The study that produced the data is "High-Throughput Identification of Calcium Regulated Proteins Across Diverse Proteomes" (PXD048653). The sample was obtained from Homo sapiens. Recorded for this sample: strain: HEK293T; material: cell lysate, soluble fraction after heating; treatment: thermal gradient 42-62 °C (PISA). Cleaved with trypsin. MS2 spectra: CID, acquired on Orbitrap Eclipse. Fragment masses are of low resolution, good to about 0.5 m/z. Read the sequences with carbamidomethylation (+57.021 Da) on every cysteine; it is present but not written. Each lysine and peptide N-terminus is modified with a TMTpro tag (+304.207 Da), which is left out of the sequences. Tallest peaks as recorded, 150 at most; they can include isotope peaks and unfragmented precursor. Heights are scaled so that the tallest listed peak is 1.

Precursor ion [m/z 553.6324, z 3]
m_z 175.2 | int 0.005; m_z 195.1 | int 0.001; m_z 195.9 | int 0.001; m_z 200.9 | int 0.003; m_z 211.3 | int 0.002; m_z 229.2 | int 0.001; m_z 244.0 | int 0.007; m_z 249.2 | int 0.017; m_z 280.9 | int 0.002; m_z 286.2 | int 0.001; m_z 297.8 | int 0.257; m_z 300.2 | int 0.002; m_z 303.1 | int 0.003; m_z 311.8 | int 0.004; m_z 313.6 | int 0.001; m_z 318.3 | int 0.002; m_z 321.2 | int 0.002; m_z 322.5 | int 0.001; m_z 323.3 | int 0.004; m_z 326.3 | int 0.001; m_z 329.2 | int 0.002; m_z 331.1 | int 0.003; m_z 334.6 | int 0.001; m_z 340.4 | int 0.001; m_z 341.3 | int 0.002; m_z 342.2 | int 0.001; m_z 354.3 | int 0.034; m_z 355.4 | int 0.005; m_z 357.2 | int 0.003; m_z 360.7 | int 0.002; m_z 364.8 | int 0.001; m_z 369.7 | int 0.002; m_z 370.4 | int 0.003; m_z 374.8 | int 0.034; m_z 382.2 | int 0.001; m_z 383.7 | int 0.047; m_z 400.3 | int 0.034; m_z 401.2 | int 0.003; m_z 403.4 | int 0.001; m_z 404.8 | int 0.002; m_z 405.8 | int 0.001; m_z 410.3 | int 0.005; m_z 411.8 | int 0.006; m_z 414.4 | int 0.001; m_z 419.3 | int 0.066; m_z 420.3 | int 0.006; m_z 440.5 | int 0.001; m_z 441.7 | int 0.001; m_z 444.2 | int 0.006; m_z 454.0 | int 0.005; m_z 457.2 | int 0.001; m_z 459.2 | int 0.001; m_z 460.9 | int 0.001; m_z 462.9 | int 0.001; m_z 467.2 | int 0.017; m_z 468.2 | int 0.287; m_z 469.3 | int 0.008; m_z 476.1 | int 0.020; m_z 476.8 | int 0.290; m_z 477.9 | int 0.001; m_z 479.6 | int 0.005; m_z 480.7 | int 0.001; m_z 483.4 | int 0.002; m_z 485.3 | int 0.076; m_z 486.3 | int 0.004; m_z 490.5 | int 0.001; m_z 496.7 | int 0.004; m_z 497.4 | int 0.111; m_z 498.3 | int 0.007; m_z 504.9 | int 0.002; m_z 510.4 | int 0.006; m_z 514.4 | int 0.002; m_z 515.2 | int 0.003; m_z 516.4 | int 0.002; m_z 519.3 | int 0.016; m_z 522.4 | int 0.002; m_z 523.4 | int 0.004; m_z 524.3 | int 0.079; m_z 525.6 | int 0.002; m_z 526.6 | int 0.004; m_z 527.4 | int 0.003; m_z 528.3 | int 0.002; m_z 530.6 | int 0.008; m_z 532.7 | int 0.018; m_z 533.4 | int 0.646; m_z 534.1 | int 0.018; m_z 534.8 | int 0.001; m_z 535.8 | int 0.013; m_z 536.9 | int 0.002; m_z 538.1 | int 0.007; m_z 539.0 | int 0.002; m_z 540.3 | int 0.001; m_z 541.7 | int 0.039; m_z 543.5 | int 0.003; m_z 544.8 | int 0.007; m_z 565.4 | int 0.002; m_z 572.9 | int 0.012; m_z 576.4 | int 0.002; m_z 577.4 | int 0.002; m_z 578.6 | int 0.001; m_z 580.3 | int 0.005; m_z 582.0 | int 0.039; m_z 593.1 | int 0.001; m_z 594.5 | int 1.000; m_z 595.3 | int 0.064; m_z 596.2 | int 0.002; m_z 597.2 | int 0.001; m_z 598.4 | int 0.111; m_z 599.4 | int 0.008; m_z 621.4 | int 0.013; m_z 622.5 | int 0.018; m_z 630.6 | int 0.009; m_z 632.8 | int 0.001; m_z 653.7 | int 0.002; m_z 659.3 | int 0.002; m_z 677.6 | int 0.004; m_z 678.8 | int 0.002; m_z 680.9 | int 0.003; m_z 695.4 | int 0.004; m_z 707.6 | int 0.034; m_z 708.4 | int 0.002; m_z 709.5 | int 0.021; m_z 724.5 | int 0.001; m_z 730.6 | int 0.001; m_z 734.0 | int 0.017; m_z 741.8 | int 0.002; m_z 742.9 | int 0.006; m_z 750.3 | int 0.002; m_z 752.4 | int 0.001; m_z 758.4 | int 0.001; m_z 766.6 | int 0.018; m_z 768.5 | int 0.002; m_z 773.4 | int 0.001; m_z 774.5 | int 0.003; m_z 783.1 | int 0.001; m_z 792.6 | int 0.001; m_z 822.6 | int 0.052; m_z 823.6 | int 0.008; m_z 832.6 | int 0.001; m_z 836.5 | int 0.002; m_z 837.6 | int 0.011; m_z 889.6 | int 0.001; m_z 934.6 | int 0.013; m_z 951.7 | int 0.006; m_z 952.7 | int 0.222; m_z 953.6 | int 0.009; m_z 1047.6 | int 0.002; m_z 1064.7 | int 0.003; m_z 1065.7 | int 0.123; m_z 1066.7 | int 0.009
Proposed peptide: YPGSGADLPPPQR (99%)
Monoisotopic mass: 1657.8749 Da; Mass error: +0.3 ppm; Species: Homo sapiens; Measured neutral mass: 1657.875 Da
Fragment matches:
297.8,y5++
354.3,y6++
400.3,y3
401.2,y3 isotope
419.3,b6++
476.8,b7++
497.4,y4
498.3,y4 isotope
524.3,b8-H2O++
533.4,b8++
582.0,b9++
594.5,y5
595.3,y5 isotope
707.6,y6
708.4,y6 isotope
709.5,b4
822.6,y7
823.6,y7 isotope
952.7,b7
953.6,b7 isotope
1065.7,b8
1066.7,b8 isotope